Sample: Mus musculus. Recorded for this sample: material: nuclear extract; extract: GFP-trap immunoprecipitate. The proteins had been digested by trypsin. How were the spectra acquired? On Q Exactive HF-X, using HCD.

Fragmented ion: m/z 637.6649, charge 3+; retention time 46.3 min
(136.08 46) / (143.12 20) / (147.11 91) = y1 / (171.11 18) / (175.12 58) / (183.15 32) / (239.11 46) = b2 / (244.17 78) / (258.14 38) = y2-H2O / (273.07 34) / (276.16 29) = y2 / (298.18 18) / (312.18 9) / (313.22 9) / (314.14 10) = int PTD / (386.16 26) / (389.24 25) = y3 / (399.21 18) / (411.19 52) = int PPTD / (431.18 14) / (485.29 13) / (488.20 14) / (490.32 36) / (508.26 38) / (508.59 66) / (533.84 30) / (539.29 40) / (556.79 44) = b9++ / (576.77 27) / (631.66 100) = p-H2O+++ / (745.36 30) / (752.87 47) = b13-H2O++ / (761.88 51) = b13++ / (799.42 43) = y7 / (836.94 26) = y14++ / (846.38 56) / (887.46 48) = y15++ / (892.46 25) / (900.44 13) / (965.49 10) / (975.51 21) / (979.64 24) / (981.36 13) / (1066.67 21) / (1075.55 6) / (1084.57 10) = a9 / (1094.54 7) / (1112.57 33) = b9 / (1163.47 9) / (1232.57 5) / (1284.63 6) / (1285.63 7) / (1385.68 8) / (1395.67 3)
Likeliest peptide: HTQIRPTMFPPTDLEK (0.90)
Chemical formula: C85H135N23O25S; Calculated monoisotopic mass: 1909.9720 Da; Explained intensity: 43%; Protein: RNA cytosine C(5)-methyltransferase NSUN2 (Nsun2, Q1HFZ0); Residues: 385-400; Measured neutral mass: 1909.973 Da